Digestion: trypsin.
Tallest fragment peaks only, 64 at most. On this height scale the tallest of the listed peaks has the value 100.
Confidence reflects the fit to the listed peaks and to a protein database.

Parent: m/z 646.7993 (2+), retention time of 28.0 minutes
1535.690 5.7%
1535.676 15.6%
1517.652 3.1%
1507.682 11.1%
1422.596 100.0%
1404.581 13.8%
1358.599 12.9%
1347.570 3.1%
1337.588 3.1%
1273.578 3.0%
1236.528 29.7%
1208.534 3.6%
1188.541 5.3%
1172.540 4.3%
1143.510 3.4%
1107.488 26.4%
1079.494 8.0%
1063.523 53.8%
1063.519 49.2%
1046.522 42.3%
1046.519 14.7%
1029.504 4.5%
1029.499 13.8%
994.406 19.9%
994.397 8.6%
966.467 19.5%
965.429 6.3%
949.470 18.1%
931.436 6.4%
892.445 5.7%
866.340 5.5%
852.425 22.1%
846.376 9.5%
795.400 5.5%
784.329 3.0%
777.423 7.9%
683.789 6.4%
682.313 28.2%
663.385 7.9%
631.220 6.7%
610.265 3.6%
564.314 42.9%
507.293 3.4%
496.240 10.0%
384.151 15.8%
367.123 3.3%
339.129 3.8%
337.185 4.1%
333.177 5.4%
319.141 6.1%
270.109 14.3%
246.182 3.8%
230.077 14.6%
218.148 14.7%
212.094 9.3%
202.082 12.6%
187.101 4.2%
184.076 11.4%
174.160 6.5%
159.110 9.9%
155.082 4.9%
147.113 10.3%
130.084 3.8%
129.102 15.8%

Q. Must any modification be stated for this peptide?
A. No, there is none to report.

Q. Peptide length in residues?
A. Its length is 11 residues.

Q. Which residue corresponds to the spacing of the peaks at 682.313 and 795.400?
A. Subtraction gives 113.087, which matches the residue mass of leucine or isoleucine (L/I) (113.084).

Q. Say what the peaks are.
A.
y1	147.113
y2	218.148
y3	333.177
y4	496.240
y5	682.313
y6	795.400
y7	852.425
y8	966.467
y9	1063.519
b2	230.077
y1-H2O	129.102
y1-NH3	130.084
a2	202.082
internal DPNG	384.151

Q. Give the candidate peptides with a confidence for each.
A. NDPNGLWYDAK
Est. probability: 99%

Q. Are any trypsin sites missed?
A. No.

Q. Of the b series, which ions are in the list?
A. b2.